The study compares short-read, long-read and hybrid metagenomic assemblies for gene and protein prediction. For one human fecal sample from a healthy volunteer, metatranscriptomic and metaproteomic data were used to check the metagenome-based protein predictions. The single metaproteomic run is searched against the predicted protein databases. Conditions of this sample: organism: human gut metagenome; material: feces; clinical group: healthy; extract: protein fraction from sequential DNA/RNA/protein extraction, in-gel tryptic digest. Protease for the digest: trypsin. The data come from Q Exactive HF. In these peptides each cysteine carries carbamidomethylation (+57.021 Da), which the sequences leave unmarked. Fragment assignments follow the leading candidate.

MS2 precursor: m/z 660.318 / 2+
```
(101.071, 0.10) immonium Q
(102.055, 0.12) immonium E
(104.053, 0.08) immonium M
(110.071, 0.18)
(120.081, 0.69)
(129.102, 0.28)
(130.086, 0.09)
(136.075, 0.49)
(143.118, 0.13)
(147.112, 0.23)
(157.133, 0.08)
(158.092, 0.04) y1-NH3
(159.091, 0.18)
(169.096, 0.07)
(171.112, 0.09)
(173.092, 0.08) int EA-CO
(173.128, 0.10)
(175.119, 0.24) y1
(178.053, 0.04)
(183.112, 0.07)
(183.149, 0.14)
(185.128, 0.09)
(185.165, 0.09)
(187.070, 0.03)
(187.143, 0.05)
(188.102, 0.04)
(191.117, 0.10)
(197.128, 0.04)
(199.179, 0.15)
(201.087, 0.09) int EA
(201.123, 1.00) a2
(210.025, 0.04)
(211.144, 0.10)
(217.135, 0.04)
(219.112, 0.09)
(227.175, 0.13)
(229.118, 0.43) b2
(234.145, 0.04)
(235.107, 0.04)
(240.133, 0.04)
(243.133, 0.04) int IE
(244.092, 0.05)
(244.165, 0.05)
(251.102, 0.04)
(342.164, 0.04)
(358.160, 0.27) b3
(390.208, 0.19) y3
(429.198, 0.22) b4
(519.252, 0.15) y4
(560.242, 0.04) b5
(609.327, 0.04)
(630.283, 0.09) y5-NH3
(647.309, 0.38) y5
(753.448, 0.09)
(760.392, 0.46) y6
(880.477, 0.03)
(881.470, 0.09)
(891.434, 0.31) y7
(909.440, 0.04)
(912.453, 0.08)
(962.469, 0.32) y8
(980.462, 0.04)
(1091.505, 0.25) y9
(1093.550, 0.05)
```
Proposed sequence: DIEAMLQESQR
How sure: almost certain
Mods: none
Elemental formula: C53H90N16O21S
Share of listed intensity explained: 52%
Backbone bonds with an ion: 8 of 10
Precursor neutral mass: 1318.621 Da